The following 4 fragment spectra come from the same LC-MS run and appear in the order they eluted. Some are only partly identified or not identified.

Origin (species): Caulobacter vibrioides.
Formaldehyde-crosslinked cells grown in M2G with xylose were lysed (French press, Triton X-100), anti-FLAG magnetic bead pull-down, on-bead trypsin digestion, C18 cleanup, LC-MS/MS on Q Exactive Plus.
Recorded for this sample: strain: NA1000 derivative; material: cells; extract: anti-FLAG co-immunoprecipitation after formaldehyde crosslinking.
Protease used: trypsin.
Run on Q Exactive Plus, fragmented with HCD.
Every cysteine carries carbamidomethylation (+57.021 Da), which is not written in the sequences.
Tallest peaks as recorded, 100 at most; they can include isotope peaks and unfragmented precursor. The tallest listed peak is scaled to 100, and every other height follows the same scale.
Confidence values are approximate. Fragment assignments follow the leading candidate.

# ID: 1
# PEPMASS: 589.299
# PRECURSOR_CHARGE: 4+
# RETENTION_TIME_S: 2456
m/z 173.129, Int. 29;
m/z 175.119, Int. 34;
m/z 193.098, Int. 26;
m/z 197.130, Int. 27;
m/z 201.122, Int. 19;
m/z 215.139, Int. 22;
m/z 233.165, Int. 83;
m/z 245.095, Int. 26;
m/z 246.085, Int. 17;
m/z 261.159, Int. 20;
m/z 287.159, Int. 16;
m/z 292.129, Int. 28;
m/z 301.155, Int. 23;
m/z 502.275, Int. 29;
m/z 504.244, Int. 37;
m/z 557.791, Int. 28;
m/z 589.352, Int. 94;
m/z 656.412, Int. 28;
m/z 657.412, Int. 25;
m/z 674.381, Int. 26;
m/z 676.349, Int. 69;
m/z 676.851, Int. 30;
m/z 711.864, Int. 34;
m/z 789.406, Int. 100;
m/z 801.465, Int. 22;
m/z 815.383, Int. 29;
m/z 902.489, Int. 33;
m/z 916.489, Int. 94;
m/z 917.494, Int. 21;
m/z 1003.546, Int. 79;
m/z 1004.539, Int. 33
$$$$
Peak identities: int. TV-CO = 173.129, y(1) = 175.119, int. VP = 197.130, int. TV = 201.122, int. TL = 215.139, int. YQ = 292.129, b(5)++ = 301.155, y(8)++ = 502.275, b(4) = 504.244, y(9)-NH3++ = 557.791, y(5) = 674.381, y(11)++ = 676.349, y(11)++ isotope = 676.851, y(12)++ = 711.864, y(6) = 789.406, b(7)-H2O = 815.383, y(7) = 902.489, y(8) = 1003.546
Best match: M(ox)EKVPMTVAGYQTLDEELKR
Assignment confidence: probable
Other possibilities: MEKVPM(ox)TVAGYQTLDEELKR (outside chance)
Calculated monoisotopic mass: 2353.1658 Da
Share of listed intensity explained: 57%
Protein's organism: Caulobacter vibrioides
Residues whose order the peaks leave open: M1-V4, M6-V8, G10-Q12, E16-K19

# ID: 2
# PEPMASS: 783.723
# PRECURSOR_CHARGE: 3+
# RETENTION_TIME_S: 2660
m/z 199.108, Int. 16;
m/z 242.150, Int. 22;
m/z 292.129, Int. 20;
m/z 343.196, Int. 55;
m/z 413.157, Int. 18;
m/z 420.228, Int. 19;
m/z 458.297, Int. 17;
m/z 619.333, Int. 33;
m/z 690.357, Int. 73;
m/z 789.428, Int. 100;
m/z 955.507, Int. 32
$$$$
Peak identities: int. TP = 199.108, int. QI = 242.150, y(3) = 420.228, y(5) = 619.333, y(6) = 690.357, y(7) = 789.428
Best match: QEKWYTPEGEAQIVAAQCLK
Assignment confidence: uncertain

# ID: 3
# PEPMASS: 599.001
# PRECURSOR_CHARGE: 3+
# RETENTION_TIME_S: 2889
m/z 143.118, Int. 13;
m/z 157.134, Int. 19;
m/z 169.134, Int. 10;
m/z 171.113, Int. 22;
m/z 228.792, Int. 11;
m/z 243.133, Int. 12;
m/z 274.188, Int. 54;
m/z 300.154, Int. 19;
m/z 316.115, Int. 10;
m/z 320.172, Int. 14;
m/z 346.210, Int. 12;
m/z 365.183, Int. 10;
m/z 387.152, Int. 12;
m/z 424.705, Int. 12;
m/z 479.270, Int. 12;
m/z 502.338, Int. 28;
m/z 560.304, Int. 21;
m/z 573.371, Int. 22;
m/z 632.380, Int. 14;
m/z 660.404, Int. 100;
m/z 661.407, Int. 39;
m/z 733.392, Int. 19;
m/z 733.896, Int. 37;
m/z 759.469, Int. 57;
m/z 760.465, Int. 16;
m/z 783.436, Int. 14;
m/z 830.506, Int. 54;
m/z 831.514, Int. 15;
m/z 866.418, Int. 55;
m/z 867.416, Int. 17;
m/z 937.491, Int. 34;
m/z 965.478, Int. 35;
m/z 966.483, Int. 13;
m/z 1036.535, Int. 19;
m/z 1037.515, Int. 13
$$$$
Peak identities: int. VA-CO = 143.118, int. VA = 171.113, b(2) = 320.172, b(8)-H2O++ = 424.705, y(4) = 502.338, y(5) = 573.371, y(6) = 660.404, y(6) isotope = 661.407, y(7) = 759.469, y(8) = 830.506, y(8) isotope = 831.514, b(8) = 866.418, b(8) isotope = 867.416, a(9) = 937.491, b(9) = 965.478, b(9) isotope = 966.483, b(10) = 1036.535
Best match: YRPFGSTGVAVSALTLR
Assignment confidence: probable
Calculated monoisotopic mass: 1793.9788 Da
Share of listed intensity explained: 64%
Protein's organism: Caulobacter vibrioides
Residues whose order the peaks leave open: Y1-R2, P3-G8, L14-R17

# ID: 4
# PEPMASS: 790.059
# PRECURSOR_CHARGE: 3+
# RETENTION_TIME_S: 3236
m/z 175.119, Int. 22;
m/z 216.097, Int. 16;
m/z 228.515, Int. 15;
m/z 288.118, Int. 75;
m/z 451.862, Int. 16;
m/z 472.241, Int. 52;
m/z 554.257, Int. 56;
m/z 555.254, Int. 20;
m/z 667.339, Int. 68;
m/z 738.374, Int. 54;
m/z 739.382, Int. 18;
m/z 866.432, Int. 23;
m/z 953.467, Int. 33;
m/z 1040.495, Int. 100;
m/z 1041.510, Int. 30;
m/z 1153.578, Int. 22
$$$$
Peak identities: y(1) = 175.119, int. SQ = 216.097, b(3) = 288.118, b(5) = 472.241, y(4) = 554.257, y(5) = 667.339, y(6) = 738.374, y(6) isotope = 739.382, y(7) = 866.432, y(8) = 953.467, y(9) = 1040.495, y(10) = 1153.578
Best match: SAELAVQQEASTLSSQALSYER
Assignment confidence: probable
Calculated monoisotopic mass: 2367.1554 Da
Share of listed intensity explained: 87%
Protein's organism: Caulobacter vibrioides
Residues whose order the peaks leave open: S1-E3, L4-A5, V6-T12, S19-E21